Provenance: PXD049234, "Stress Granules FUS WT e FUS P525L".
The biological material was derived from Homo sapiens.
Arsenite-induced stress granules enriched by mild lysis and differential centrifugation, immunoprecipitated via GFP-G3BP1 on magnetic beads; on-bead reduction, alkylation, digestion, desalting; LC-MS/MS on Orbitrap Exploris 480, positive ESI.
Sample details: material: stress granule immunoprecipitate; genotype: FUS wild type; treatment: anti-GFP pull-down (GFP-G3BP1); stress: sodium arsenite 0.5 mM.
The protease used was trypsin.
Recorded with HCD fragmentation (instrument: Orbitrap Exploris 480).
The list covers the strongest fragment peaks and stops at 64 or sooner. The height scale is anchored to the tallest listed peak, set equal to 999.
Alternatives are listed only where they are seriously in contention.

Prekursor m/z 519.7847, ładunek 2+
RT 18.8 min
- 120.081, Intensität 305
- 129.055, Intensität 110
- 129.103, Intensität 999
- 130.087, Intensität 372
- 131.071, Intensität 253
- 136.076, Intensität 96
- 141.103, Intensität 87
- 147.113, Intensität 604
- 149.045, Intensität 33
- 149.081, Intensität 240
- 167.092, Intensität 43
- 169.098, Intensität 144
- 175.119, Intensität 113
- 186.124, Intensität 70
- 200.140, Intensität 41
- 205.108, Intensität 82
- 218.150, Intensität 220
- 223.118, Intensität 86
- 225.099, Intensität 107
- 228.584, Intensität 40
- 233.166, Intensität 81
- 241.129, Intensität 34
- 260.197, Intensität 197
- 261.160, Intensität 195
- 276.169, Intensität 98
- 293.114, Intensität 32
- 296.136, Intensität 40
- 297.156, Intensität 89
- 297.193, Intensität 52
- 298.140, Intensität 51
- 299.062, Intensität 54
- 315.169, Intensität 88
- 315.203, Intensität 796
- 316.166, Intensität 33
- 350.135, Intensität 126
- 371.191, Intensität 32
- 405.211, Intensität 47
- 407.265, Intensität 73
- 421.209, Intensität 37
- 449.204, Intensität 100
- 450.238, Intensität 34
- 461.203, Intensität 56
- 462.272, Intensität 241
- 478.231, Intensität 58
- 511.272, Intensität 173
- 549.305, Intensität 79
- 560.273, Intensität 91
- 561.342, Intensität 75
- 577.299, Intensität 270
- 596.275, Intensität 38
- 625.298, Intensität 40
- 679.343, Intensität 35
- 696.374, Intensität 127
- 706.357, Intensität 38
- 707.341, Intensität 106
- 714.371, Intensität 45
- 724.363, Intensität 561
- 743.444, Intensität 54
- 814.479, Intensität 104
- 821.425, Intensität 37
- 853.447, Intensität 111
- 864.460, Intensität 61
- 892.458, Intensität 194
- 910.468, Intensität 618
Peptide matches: {"KGEYVFPAK": "very high"}
Chemical formula: C50H75N11O13
Theoretical neutral mass: 1037.5546 Da
Error: +0.3 ppm
Cleavages seen: 8 of 8
Protein match: Helicase MOV-10 (MOV10, Q9HCE1)
Protein positions: 602-610
Protein's organism: Homo sapiens
Neutral mass: 1037.555 Da
Peak annotations:
- 120.081, Intensität 305 (imm. F)
- 129.055, Intensität 110 (n/a)
- 129.103, Intensität 999 (y1-H2O)
- 130.087, Intensität 372 (y1-NH3)
- 131.071, Intensität 253 (n/a)
- 136.076, Intensität 96 (imm. Y)
- 141.103, Intensität 87 (n/a)
- 147.113, Intensität 604 (y1)
- 149.045, Intensität 33 (n/a)
- 149.081, Intensität 240 (n/a)
- 167.092, Intensität 43 (n/a)
- 169.098, Intensität 144 (b2-NH3)
- 175.119, Intensität 113 (n/a)
- 186.124, Intensität 70 (b2)
- 200.140, Intensität 41 (y2-H2O)
- 205.108, Intensität 82 (n/a)
- 218.150, Intensität 220 (y2)
- 223.118, Intensität 86 (n/a)
- 225.099, Intensität 107 (n/a)
- 228.584, Intensität 40 (n/a)
- 233.166, Intensität 81 (n/a)
- 241.129, Intensität 34 (n/a)
- 260.197, Intensität 197 (n/a)
- 261.160, Intensität 195 (n/a)
- 276.169, Intensität 98 (n/a)
- 293.114, Intensität 32 (internal EY)
- 296.136, Intensität 40 (n/a)
- 297.156, Intensität 89 (b3-H2O)
- 297.193, Intensität 52 (y3-H2O)
- 298.140, Intensität 51 (b3-NH3)
- 299.062, Intensität 54 (n/a)
- 315.169, Intensität 88 (b3)
- 315.203, Intensität 796 (y3)
- 316.166, Intensität 33 (internal FPA)
- 350.135, Intensität 126 (internal GEY)
- 371.191, Intensität 32 (n/a)
- 405.211, Intensität 47 (n/a)
- 407.265, Intensität 73 (n/a)
- 421.209, Intensität 37 (n/a)
- 449.204, Intensität 100 (internal GEYV)
- 450.238, Intensität 34 (a4)
- 461.203, Intensität 56 (b4-NH3)
- 462.272, Intensität 241 (y4)
- 478.231, Intensität 58 (b4)
- 511.272, Intensität 173 (prec-NH3²⁺)
- 549.305, Intensität 79 (a5)
- 560.273, Intensität 91 (b5-NH3)
- 561.342, Intensität 75 (y5)
- 577.299, Intensität 270 (b5)
- 596.275, Intensität 38 (n/a)
- 625.298, Intensität 40 (n/a)
- 679.343, Intensität 35 (n/a)
- 696.374, Intensität 127 (a6)
- 706.357, Intensität 38 (b6-H2O)
- 707.341, Intensität 106 (b6-NH3)
- 714.371, Intensität 45 (n/a)
- 724.363, Intensität 561 (b6)
- 743.444, Intensität 54 (n/a)
- 814.479, Intensität 104 (n/a)
- 821.425, Intensität 37 (b7)
- 853.447, Intensität 111 (y7)
- 864.460, Intensität 61 (a8)
- 892.458, Intensität 194 (b8)
- 910.468, Intensität 618 (y8)